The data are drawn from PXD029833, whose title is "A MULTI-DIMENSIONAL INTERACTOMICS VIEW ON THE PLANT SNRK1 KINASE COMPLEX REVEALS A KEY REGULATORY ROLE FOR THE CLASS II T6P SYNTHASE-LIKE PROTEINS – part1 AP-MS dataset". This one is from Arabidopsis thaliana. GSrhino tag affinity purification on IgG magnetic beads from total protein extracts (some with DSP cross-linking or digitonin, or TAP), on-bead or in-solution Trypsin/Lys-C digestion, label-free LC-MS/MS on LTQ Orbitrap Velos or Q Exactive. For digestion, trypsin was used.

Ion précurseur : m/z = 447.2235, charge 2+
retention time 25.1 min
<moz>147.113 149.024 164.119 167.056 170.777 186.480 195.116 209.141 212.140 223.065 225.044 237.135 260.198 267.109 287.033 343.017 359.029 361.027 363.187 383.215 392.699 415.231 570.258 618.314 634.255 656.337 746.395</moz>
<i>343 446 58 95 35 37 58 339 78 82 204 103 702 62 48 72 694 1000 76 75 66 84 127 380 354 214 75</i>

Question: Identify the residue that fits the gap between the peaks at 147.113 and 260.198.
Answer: The gap equals 113.085 and corresponds to leucine or isoleucine (L/I), which has a residue mass of 113.084.

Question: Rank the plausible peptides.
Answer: M[Oxidation]KENDLK - 0.98

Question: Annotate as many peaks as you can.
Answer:
147.113  y1
212.140  b2-CH4SO
260.198  y2
570.258  b5-CH4SO
618.314  y5
634.255  b5

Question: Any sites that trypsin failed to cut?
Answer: The chain stayed uncut after K2, which makes 1.

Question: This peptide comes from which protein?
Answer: (thale cress) hypothetical protein (AT9943_LOCUS5158, A0A7G2E802), residues 1414 to 1420; it is shared, with other genes numbering 5.

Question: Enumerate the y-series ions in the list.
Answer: y1, y2 and y5.